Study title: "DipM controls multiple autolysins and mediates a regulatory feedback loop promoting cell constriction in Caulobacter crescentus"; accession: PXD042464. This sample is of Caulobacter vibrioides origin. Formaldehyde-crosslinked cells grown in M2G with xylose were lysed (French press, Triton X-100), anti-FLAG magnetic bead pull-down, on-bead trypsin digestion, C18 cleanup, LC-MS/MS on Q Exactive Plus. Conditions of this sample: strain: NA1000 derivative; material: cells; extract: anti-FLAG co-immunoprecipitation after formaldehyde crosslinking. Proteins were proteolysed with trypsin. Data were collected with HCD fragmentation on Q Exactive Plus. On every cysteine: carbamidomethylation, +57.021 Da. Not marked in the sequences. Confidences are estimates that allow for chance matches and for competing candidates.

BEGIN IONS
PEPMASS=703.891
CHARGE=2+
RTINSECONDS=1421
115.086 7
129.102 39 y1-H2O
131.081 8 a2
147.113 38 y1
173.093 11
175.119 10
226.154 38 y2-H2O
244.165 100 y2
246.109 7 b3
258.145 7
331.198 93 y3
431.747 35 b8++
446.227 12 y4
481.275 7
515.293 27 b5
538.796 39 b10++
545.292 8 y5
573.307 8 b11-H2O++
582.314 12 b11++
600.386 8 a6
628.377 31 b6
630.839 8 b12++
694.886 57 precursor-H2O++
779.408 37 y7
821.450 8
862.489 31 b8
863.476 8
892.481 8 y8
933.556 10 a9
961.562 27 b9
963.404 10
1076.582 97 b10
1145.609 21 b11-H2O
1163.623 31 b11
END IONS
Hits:
1) SASIRIPHVDSPK	very strong, 99%
Chemical formula: C61H103N19O19 | Monoisotopic mass: 1405.7678 Da | Intensity explained: 92% | Protein: Glutamine synthetase (glnA, A0A0H3C9D7) | Residues: 341-353 | Measured neutral mass: 1405.767 Da | Order not fixed by the main ion series: S1-S3, I4-R5, P7-H8